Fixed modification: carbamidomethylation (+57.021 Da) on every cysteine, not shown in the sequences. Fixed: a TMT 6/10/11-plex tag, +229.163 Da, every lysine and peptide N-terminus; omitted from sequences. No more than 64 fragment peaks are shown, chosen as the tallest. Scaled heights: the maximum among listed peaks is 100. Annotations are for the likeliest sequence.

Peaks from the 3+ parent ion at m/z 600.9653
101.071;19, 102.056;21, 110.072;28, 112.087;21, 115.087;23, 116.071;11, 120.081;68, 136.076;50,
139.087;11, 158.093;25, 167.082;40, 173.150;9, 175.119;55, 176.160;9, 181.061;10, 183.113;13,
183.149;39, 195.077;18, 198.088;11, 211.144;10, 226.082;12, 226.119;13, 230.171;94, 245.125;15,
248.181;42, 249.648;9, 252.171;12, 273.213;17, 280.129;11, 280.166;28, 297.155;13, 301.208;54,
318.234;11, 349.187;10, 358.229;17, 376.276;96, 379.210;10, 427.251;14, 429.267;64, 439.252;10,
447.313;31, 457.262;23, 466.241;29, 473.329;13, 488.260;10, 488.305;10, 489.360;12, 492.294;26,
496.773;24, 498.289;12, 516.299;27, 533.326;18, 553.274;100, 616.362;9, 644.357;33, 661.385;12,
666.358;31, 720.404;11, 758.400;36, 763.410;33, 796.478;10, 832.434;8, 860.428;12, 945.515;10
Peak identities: [(175.12, "y1 +R"), (466.24, "y4 +GFS"), (553.27, "y5 +S"), (666.36, "y6 +L"), (763.41, "y7 +P"), (301.21, "b1 +A"), (429.27, "b2 +Q"), (516.30, "b3 +S"), (644.36, "b4 +Q"), (758.40, "b5 +N"), (158.09, "y1-17"), (245.13, "y2-17"), (832.43, "y8-98"), (945.52, "y9-98"), (498.29, "b3-18"), (273.21, "a1"), (488.31, "a3"), (616.36, "a4"), (101.07, "Imm-Q"), (112.09, "Imm-R-17"), (120.08, "Imm-F"), (230.17, "cleaved tag")]
Candidates: {"AQSQNLS(+79.97)PLSGFSR": 0.99}
Mods: phosphorylation on S7 | Formula: C71[13C]4H123N21[15N]O27P | Monoisotopic mass: 1799.8770 Da | Matched intensity: 49% | Bonds covered: 10 of 13 | From protein: Cingulin (CGN, Q9P2M7) | Species: Homo sapiens | Measured neutral mass: 1799.874 Da

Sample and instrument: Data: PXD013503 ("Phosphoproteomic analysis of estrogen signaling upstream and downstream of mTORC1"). Species sampled: Homo sapiens. The sample: strain: MCF-7; material: cells; mixed conditions: estrogen; estrogen plus rapamycin. Spectra from Q Exactive.